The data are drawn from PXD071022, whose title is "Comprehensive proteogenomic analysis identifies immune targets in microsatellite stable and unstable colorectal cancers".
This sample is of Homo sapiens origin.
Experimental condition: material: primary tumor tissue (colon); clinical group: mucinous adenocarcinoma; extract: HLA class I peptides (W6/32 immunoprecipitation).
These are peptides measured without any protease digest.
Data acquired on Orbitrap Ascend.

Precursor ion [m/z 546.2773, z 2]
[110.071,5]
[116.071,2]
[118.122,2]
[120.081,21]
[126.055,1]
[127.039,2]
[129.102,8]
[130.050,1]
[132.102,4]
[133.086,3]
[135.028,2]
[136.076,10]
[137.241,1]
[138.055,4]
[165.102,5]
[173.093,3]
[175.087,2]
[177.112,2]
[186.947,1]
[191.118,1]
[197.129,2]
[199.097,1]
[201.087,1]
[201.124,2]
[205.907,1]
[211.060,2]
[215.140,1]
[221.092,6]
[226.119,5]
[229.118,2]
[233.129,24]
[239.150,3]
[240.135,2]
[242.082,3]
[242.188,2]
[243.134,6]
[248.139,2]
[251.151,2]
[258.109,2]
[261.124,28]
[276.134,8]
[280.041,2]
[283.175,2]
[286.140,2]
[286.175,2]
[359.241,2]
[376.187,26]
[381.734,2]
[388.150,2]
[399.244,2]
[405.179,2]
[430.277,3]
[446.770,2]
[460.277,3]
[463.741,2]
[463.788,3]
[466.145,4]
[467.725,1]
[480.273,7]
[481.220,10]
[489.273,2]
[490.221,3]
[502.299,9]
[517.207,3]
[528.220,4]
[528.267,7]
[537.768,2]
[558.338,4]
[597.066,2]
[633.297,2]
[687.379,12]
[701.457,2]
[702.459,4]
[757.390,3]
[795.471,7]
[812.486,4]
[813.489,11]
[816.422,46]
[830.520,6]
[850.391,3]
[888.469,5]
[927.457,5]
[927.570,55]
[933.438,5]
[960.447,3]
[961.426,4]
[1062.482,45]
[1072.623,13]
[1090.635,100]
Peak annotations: y7 = 816.42; immonium F = 120.08; y6 = 687.38; b2 = 276.13; y8-NH3 = 927.46; y5 = 558.34; y1 = 132.10; b8 = 960.45; y4 = 430.28; y8-H2O 2+ = 463.74; y3 = 359.24; p-NH3 2+ = 537.77; b3 = 405.18; b3-NH3 = 388.15; a2 = 248.14
First choice: FQEEQAARL
ID confidence: 99%
Modified residues: none
Theoretical neutral mass: 1090.5407 Da
Bond coverage: 6 of 8
Species: Homo sapiens
Measured neutral mass: 1090.540 Da